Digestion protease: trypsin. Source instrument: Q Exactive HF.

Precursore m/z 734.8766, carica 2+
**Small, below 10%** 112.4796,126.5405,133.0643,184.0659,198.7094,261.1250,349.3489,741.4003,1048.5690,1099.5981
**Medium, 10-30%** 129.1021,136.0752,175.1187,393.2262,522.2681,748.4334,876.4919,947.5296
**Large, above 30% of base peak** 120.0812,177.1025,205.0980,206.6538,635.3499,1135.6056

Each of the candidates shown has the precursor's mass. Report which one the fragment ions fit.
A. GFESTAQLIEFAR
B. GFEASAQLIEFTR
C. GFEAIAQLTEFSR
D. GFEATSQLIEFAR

The answer is A. Matched b and y ions: 10 for A, 3 for B, 3 for C and 8 for D.

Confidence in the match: 99%
Ions assigned: 120.0812 is immonium F, 175.1187 is y1, 177.1025 is a2, 205.0980 is b2, 393.2262 is y3, 522.2681 is y4, 635.3499 is y5, 748.4334 is y6, 876.4919 is y7, 947.5296 is y8, 1048.5690 is y9, 1135.6056 is y10